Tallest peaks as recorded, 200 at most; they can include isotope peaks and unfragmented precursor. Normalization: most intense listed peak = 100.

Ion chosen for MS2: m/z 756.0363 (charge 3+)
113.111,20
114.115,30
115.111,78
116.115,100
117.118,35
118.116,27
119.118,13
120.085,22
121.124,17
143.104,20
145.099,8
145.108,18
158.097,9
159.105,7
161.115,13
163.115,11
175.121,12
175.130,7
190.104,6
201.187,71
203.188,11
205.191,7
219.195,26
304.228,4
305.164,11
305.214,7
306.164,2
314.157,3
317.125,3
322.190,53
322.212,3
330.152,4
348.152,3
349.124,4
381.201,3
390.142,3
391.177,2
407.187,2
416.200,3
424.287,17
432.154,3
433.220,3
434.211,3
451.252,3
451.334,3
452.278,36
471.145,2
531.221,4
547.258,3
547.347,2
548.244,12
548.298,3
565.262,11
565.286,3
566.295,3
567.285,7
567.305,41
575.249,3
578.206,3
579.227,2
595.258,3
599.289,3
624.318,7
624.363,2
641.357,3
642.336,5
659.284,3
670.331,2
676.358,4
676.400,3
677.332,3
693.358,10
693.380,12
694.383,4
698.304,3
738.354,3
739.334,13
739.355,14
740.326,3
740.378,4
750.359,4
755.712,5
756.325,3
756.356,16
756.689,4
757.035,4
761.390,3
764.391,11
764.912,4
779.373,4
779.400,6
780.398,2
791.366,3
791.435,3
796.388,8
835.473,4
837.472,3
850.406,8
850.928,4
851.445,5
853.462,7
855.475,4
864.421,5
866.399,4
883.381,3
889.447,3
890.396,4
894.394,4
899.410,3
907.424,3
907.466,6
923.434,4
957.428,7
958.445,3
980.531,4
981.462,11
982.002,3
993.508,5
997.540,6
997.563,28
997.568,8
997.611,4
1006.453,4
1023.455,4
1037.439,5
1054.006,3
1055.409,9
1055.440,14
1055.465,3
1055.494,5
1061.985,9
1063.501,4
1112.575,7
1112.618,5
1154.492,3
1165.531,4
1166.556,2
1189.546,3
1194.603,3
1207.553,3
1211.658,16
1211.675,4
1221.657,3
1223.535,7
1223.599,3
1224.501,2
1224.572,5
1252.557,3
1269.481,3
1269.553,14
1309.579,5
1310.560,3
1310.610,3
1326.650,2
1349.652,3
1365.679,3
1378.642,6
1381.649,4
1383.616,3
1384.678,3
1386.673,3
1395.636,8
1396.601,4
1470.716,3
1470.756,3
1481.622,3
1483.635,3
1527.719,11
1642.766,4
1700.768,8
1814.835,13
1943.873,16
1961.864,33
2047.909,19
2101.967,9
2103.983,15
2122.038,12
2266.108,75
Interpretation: (+304.21)-FDGDGSGDVDK(+304.21)NEFR
Conf.: high
Lower-ranked matches: none found
Modifications: an iTRAQ 8-plex tag on the N-terminus and an iTRAQ 8-plex tag on K11
Chemical formula: C83[13C]14H148N26[15N]2O34
Calculated mass: 2265.1123 Da
Precursor mass error: -11.1 ppm
Explained intensity: 44%
Bond coverage: 11 of 14
Neutral mass: 2265.087 Da
Stretches of unproven order: S6-D8, N12-E13
Peak labels:
mz,ion
175.121,y1
322.190,y2
565.262,y4
997.568,y5
1112.618,y6
1211.675,y7
1470.756,y10
764.391,y11^2
1642.766,y12
850.406,y13^2
1814.835,y14
452.278,b1
567.305,b2
624.318,b3
739.355,b4
796.388,b5
1055.465,b8
1269.553,b10
851.445,b11^2
305.164,y2-NH3
433.220,y3-H2O
434.211,y3-NH3
547.258,y4-H2O
548.244,y4-NH3
980.531,y5-NH3
548.298,y6-NH3^2
1365.679,y9-H2O
899.410,y14-NH3^2
1037.439,b8-H2O
424.287,a1
750.359,precursor-NH3^3
2266.108,precursor
305.214,cleaved tag
113.111,reporter
114.115,reporter
115.111,reporter
116.115,reporter
117.118,reporter
118.116,reporter
119.118,reporter
306.164,y2-NH3 13C

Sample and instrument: Species of origin: Arachis hypogaea. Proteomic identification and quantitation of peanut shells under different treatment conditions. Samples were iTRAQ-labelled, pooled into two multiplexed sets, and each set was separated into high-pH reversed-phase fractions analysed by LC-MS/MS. Recorded for this sample: run type: fraction series; material: shell; extract: high-pH reversed-phase peptide fraction; itraq channels: mixed treatment conditions. For digestion, trypsin was used. Instrument of acquisition: TripleTOF 5600.